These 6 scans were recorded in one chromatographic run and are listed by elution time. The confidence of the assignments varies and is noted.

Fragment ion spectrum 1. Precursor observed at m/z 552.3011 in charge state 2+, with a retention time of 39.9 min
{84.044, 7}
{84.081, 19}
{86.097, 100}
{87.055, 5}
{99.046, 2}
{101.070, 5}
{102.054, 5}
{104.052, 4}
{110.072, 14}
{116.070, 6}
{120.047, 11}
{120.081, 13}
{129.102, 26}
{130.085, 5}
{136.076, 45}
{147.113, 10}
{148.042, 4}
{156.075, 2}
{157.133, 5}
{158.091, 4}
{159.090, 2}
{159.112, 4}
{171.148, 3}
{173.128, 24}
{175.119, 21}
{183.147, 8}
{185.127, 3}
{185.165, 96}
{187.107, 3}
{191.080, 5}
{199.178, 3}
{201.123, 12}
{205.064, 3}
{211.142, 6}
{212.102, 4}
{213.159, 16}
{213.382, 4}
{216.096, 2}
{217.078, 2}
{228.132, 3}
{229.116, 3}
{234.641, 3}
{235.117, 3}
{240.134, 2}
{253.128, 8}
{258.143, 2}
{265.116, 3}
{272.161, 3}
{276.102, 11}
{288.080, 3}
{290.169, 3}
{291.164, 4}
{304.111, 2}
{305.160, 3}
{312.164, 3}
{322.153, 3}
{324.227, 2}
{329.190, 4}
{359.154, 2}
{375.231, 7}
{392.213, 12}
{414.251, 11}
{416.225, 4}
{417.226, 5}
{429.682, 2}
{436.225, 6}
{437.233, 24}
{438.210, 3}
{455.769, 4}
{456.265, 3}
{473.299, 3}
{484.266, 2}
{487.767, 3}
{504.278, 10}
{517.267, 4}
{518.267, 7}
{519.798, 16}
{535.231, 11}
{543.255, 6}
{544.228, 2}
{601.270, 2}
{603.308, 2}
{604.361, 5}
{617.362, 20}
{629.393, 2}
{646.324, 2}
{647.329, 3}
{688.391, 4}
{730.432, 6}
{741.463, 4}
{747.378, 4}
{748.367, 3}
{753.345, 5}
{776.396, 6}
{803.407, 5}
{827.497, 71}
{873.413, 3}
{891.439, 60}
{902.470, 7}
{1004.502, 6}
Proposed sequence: AGM[+15.9949]PIIESLR selected as M+1
Estimated confidence: confident
Theoretical neutral mass: 1101.5852 Da
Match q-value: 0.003
Fragment matches:
mz,ion
175.119,y1
375.231,y3
504.278,y4
617.362,y5
730.432,y6
827.497,y7
414.251,y7(2+)
487.767,y8(2+)
276.102,b3
158.091,y1-NH3
455.769,y8-CH4SO(2+)
212.102,b3-CH4SO
101.070,a2
519.798,prec-CH4SO(2+)
324.227,internal-PII
84.044,imm(E-H2O)
86.097,imm(L/I)
102.054,imm(E)
104.052,imm(M)

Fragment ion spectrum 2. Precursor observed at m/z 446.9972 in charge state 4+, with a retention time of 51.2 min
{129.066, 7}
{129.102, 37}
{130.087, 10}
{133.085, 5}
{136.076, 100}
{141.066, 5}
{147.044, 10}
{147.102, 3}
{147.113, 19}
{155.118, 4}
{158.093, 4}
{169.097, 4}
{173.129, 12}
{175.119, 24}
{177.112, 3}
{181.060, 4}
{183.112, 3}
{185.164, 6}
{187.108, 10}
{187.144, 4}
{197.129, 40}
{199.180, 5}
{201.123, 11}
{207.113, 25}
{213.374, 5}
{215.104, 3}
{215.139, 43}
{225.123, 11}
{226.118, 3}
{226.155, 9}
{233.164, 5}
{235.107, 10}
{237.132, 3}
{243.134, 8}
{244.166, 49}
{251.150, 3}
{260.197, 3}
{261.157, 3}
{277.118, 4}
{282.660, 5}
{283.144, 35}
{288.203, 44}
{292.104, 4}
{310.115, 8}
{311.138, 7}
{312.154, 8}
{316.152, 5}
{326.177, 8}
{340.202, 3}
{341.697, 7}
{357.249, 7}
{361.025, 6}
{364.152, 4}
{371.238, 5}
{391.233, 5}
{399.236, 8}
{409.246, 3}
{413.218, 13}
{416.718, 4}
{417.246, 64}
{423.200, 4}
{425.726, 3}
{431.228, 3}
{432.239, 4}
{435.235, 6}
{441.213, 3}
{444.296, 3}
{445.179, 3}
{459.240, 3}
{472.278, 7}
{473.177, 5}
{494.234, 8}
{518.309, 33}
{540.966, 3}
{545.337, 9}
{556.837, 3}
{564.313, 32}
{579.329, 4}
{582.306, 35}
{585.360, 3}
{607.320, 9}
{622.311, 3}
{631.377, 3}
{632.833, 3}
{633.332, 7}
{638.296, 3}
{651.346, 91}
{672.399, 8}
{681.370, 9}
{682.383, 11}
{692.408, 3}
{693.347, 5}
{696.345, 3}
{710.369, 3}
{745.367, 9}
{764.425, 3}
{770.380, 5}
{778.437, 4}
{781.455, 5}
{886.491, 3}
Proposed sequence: YGDHLALKDVSLDIPK selected as M+1
Estimated confidence: confident
Theoretical neutral mass: 1782.9516 Da
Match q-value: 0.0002
Fragment matches:
mz,ion
147.113,y1
244.166,y2
357.249,y3
472.278,y4
585.360,y5
672.399,y6
886.491,y8
540.966,y15(3+)
473.177,b4
770.380,b7
129.102,y1-H2O
130.087,y1-NH3
226.155,y2-H2O
435.235,y8-NH3(2+)
136.076,imm(Y)

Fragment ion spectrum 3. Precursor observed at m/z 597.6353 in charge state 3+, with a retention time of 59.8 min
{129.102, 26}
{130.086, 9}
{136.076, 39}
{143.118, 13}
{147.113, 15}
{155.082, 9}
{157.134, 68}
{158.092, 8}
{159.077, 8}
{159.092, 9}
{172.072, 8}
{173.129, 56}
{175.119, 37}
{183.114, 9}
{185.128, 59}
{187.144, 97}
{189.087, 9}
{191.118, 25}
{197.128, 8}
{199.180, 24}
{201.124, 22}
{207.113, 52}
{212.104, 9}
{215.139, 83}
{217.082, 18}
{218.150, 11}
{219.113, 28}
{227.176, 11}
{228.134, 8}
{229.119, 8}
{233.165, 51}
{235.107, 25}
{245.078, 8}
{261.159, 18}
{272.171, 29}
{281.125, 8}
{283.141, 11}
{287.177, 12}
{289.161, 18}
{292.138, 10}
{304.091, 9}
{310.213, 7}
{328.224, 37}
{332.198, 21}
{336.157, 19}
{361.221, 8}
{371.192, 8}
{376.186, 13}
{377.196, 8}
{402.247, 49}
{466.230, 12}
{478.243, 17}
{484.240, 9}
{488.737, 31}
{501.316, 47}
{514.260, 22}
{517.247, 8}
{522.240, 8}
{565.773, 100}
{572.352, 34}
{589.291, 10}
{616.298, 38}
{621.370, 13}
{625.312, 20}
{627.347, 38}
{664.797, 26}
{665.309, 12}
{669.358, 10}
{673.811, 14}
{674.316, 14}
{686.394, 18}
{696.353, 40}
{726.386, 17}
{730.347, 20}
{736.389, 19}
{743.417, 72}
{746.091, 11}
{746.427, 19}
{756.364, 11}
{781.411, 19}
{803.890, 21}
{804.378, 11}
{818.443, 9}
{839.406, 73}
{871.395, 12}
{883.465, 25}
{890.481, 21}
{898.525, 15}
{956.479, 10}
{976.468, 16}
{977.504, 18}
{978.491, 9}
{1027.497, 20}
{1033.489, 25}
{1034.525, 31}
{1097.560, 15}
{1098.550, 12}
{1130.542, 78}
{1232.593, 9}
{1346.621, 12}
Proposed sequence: IAFLDTPGHE[+14.0157]AFTAMR
Estimated confidence: probable
Theoretical neutral mass: 1789.8821 Da
Error: +1.1 ppm
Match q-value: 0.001
Source protein: Translation initiation factor IF-2 (infB, A0A1H4MT72)
Position in protein: 489-504
Fragment matches:
mz,ion
175.119,y1
377.196,y3
478.243,y4
625.312,y5
696.353,y6
839.406,y7
976.468,y8
488.737,y8(2+)
1033.489,y9
517.247,y9(2+)
1130.542,y10
565.773,y10(2+)
616.298,y11(2+)
1346.621,y12
673.811,y12(2+)
730.347,y13(2+)
803.890,y14(2+)
185.128,b2
332.198,b3
158.092,y1-NH3
157.134,a2
292.138,internal-PGH
376.186,internal-FLD
674.316,y12(2+) 13C

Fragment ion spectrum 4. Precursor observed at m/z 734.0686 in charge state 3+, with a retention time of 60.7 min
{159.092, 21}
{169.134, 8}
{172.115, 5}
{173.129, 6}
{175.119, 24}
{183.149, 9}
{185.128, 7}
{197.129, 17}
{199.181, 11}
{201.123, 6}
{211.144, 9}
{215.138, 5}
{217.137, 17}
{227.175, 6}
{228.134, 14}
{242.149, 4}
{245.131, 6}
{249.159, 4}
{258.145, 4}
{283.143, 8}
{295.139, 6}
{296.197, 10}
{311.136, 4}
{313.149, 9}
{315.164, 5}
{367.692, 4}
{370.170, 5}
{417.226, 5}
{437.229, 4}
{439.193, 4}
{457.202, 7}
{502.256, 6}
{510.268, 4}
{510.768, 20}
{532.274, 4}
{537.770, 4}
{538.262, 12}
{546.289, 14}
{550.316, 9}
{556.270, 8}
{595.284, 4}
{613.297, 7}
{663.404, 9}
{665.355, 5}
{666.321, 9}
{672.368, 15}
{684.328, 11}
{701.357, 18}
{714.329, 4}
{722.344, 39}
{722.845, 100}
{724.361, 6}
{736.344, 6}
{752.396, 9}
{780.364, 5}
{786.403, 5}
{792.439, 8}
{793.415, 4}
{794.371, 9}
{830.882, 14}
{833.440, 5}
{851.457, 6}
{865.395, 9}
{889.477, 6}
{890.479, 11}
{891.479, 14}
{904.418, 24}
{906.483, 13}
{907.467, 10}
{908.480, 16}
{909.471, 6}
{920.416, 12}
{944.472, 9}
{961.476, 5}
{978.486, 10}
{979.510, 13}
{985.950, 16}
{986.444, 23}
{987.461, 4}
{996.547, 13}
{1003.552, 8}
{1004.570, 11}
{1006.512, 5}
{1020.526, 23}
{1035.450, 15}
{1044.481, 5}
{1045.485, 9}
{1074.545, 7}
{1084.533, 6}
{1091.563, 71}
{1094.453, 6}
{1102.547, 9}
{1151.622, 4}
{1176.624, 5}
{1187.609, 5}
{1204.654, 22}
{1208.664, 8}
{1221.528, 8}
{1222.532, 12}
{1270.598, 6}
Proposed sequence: LALGAGTITVTVGTGTNPTAEVR selected as M+1
Estimated confidence: likely
Fragment matches:
mz,ion
175.119,y1
672.368,y6
786.403,y7
944.472,y9
1102.547,y11
701.357,y14(2+)
185.128,b2
1084.533,y11-H2O

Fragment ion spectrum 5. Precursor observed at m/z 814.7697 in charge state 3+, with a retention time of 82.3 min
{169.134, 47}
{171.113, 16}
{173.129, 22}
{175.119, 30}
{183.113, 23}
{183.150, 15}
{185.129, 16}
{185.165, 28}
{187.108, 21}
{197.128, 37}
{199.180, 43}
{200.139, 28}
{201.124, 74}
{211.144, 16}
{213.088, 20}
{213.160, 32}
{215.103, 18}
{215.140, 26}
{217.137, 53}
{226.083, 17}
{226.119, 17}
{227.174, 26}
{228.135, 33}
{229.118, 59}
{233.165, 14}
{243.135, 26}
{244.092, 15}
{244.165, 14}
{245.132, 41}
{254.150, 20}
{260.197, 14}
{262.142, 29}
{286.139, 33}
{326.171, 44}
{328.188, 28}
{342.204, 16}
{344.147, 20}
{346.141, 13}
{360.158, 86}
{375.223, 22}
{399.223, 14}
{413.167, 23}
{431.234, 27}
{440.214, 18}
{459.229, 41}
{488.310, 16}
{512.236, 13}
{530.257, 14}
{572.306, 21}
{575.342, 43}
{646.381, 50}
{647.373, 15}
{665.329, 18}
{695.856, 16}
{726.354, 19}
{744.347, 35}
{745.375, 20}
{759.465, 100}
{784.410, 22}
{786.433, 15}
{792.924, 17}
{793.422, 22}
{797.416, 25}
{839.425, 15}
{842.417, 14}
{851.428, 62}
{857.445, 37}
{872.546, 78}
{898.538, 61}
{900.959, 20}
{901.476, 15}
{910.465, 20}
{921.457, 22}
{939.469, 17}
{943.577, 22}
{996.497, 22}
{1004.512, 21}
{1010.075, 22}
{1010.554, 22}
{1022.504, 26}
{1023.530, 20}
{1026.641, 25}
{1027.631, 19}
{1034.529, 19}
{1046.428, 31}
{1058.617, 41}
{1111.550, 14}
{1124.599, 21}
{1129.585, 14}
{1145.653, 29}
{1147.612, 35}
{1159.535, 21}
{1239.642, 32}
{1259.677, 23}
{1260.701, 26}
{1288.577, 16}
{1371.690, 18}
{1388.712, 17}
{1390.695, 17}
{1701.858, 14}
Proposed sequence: MLDVLGDLPVENSN[+0.9840]AILASLIDK selected as M+1
Estimated confidence: probable
Theoretical neutral mass: 2440.2771 Da
Fragment matches:
mz,ion
262.142,y2
375.223,y3
488.310,y4
575.342,y5
646.381,y6
759.465,y7
872.546,y8
943.577,y9
1058.617,y10
1145.653,y11
1259.677,y12
1388.712,y13
792.924,y15(2+)
245.132,b2
360.158,b3
459.229,b4
572.306,b5
744.347,b7
857.445,b8
1371.690,y13-NH3
784.410,y15-NH3(2+)
726.354,b7-H2O
839.425,b8-H2O
217.137,a2
431.234,a4
286.139,internal-LGD
326.171,internal-DLP
328.188,internal-LDV
342.204,internal-LID
399.223,internal-LGDL
440.214,internal-PVEN
793.422,y15(2+) 13C

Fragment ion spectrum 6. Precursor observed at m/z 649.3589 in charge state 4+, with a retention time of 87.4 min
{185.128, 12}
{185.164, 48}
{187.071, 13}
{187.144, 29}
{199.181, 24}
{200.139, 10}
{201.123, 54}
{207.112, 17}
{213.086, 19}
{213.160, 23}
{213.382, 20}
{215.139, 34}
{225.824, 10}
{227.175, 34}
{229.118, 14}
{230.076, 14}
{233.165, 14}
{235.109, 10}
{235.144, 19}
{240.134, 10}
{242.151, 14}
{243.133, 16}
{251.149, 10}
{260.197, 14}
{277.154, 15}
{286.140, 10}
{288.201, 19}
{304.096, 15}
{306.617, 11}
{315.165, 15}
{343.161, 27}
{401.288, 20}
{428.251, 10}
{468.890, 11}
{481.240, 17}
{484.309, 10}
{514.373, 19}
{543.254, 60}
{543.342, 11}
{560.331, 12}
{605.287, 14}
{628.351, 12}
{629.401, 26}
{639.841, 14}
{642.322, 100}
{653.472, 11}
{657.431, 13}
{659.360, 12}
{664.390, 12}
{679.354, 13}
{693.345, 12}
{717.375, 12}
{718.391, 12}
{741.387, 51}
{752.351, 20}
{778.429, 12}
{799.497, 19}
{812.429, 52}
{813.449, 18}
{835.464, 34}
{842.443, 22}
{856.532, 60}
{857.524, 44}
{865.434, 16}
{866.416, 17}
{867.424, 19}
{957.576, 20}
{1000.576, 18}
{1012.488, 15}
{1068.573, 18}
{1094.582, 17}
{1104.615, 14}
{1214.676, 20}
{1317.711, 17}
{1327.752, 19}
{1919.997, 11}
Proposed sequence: RGDVDVVAINDLLDVE[+14.0157]HLAYLLK
Estimated confidence: probable
Theoretical neutral mass: 2593.4116 Da
Error: -1.9 ppm
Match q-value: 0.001
Fragment matches:
mz,ion
260.197,y2
187.144,y3(2+)
857.524,y7
1000.576,y8
1214.676,y10
1327.752,y11
664.390,y11(2+)
778.429,y13(2+)
835.464,y14(2+)
813.449,y22(3+)
543.254,b5
642.322,b6
741.387,b7
812.429,b8
343.161,internal-IND

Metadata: The biological source of the sample is Maribacter sp. MAR_2009_72. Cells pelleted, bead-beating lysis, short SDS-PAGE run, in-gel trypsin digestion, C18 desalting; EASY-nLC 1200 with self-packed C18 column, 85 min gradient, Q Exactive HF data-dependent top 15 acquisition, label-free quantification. Recorded for this sample: strain: MAR_2009_72 (DSM 29384); material: cells; medium: HaHa_100V with 0.3 g/L casamino acids; treatment: galactose; dose: 2 g/L; time: harvest at OD600 0.25. Digestion: trypsin. Setup: Q Exactive HF, HCD.